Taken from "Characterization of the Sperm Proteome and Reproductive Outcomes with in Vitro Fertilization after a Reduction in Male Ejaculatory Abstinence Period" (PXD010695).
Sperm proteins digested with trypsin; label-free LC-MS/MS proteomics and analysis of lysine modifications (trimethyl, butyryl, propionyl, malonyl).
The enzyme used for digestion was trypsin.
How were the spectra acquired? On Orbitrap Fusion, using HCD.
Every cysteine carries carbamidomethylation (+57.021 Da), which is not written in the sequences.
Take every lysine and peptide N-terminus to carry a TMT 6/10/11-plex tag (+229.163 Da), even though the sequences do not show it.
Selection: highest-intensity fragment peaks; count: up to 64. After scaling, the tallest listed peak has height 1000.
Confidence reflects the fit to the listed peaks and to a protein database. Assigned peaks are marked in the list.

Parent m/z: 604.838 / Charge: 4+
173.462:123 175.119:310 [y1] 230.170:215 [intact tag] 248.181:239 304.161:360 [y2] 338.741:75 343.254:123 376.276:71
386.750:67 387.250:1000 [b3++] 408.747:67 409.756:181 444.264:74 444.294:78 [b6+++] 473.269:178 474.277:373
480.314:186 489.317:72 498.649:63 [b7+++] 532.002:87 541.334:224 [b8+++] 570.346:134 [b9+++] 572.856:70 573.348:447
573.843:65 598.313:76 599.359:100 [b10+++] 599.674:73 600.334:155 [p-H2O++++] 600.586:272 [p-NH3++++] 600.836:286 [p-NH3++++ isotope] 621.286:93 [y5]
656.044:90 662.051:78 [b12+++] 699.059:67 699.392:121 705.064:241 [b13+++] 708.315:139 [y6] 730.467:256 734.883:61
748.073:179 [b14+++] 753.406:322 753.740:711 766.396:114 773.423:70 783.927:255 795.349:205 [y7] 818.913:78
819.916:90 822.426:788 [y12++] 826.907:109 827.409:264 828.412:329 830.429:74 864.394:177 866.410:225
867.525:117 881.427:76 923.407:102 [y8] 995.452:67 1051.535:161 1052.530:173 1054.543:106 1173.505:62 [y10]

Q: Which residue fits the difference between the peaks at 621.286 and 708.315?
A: Spacing 87.029 -> serine (S), residue mass 87.032.

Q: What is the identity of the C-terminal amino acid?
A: R, that is, arginine.

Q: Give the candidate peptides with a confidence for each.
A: KAN[Deamidated]KISYQSSSTEER [98%]

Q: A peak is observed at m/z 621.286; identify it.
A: The signal at m/z 621.286 corresponds to y5, namely the last 5 residues (STEER), charge 1+.